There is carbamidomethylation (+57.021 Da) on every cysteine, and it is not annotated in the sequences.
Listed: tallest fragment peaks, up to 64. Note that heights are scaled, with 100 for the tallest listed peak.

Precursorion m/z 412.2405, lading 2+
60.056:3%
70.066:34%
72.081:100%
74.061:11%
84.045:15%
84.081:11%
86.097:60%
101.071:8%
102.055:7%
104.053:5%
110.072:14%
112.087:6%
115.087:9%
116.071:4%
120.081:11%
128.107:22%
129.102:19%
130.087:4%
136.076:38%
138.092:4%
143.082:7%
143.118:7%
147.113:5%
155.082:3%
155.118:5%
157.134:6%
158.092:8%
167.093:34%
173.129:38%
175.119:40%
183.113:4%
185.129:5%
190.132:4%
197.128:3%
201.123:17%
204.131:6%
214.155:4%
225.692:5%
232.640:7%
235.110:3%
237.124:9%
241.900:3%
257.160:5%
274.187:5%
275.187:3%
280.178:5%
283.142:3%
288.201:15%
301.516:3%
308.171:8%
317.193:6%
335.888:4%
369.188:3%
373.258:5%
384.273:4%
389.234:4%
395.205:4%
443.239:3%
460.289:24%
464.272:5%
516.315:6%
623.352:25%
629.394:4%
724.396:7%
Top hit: VTYSVVR
Confidence: highly likely, 90%
Competing matches: none
Elemental formula: C37H62N10O11
Cleavages seen: 6 of 6
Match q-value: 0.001
Neutral mass: 822.466 Da
Residues the ladder does not order: none
Peak labels:
y1+ +R	175.119
y2+ +V	274.187
y3+ +V	373.258
y4+ +S	460.289
y5+ +Y	623.352
y6+ +T	724.396
b2+ +VT	201.123
y1-NH3+	158.092
y2-NH3+	257.160
b2-H2O+	183.113
a2+	173.129
Imm-V	72.081
Imm-T	74.061
Imm-R-NH3	112.087
Imm-Y	136.076

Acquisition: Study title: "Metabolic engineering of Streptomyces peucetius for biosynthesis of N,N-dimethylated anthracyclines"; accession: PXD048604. Species sampled: Streptomyces peucetius subsp. caesius. For digestion, trypsin was used. Run on Q Exactive HF, fragmented with HCD.